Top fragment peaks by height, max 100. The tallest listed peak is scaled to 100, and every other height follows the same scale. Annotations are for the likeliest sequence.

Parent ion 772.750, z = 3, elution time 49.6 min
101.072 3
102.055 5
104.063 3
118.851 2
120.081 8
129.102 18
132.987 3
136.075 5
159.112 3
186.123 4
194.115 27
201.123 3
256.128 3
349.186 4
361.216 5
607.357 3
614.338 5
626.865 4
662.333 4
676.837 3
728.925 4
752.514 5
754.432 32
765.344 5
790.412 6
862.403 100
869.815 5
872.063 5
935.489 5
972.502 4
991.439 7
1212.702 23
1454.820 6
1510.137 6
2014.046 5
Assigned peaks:
361.216  y3 +SVR
765.344  y7
862.403  y8 +P
991.439  y9 +E
186.123  b2 +GK
349.186  b3 +Y
1212.702  b11
1454.820  b13 +LE
754.432  b7-H2O
256.128  internal-PGT
102.055  E immonium
136.075  Y immonium
Best candidate: GKYVPRAILVDLEPGTMDSVR, probability 90%
Elemental formula: C102H170N28O31S
Backbone bonds with an ion: 7 of 20
Protein's organism: Homo sapiens
Residues the ladder does not order: G1-K2, V4-D11, G15-D18, S19-R21

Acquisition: The sample derives from Homo sapiens. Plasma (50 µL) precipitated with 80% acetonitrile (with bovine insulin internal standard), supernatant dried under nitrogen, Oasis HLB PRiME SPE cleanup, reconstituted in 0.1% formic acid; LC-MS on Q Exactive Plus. Recorded for this sample: material: blood plasma; extract: acetonitrile precipitation and HLB solid-phase extraction (peptides). Enzyme field: none; sample not digested.